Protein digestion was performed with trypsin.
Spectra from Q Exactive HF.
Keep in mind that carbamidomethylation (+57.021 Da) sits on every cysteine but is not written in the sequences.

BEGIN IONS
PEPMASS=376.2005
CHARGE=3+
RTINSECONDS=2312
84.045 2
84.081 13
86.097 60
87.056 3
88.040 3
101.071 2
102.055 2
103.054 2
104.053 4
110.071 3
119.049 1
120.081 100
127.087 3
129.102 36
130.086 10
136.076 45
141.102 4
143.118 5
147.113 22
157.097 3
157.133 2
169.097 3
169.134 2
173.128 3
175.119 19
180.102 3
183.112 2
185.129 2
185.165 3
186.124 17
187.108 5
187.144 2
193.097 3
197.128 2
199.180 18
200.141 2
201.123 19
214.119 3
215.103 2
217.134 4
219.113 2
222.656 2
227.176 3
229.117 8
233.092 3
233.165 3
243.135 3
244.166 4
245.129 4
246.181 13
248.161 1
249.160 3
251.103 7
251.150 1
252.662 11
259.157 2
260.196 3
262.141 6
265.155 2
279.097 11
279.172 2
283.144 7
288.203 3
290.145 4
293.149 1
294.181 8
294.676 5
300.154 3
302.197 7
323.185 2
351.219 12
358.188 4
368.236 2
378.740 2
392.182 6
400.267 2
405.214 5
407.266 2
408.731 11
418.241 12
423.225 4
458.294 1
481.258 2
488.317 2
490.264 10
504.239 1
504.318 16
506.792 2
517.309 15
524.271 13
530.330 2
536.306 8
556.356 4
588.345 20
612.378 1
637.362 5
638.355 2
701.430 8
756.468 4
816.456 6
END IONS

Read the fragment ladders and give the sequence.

The 3+ precursor ion, m/z 376.2005, has neutral mass 1125.580 Da.

From a start of water plus a proton (19.018), the y ions read from the C-terminal end:
y1 175.119: +156.101 = R
y2 290.145: +115.026 = D
y3 418.241: +128.096 = K
y4 517.309: +99.068 = V
y5 588.345: +71.036 = A
y6 701.430: +113.085 = L/I
y7 816.456: +115.026 = D
MH+ exceeds the last y ion by 310.13, corresponding to possibly F + Y (order not shown)

That gives [310.13]DLAVKDR; these steps do not settle the rest. L stands for leucine or isoleucine, which have the same mass.

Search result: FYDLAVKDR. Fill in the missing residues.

- FY: calculated 310.132, observed 310.13
Its calculated mass is 1125.582 Da, and the precursor gives 1125.580.

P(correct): 0.99
Identified fragments: 84.081 Imm-K-NH3 | 86.097 Imm-L/I | 88.040 Imm-D | 120.081 Imm-F | 136.076 Imm-Y | 157.133 int. LA-CO | 175.119 y1 | 185.129 int. LA | 201.123 int. DL-CO | 229.117 int. DL | 251.103 int. YD-CO | 259.157 y4++ | 279.097 int. YD | 283.144 a2 | 290.145 y2 | 294.676 y5++ | 300.154 int. DLA | 351.219 y6++ | 392.182 int. YDL | 408.731 y7++ | 418.241 y3 | 481.258 y8-H2O++ | 490.264 y8++ | 517.309 y4 | 588.345 y5 | 701.430 y6 | 816.456 y7